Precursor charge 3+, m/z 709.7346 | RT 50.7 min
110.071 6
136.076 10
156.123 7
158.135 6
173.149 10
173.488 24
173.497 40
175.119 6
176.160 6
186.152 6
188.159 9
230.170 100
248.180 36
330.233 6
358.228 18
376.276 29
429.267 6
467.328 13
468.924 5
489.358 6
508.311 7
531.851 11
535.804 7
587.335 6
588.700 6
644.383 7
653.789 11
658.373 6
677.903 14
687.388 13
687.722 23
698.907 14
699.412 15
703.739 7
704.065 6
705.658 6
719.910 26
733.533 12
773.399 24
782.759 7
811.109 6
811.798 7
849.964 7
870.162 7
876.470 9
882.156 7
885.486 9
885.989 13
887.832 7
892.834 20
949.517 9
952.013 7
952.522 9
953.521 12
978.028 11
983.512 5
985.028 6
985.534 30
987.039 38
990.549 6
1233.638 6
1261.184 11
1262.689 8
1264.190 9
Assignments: 136.076 is Imm-Y | 230.170 is intact tag | 330.233 is a1 | 358.228 is b1 | 376.276 is y1 | 429.267 is b2 | 467.328 is y4++ | 531.851 is y5++ | 587.335 is b4 | 658.373 is b5 | 677.903 is y7++ | 704.065 is precursor-NH3+++ | 733.533 is y2 | 773.399 is b6 | 849.964 is y11++ | 876.470 is b12++ | 885.486 is y12++ | 885.989 is y12++ iso1
Proposed peptide: (+229.16)-QASAADYEETVK(+229.16)K(+229.16) (prob. 99%)
PTMs: a TMT 6/10/11-plex tag on the N-terminus, a TMT 6/10/11-plex tag on K12 and a TMT 6/10/11-plex tag on K13; Formula: C85[13C]12H158N19[15N]3O30; Calculated monoisotopic mass: 2126.1828 Da; Share of listed intensity explained: 36%; Cleavages seen: 9 of 12

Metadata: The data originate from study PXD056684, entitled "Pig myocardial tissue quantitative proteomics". Sample: Sus scrofa domesticus. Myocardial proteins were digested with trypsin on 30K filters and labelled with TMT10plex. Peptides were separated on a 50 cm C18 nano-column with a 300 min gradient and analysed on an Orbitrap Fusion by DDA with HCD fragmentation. The digest was prepared with trypsin. MS instrument: Orbitrap Fusion | fragmentation: HCD.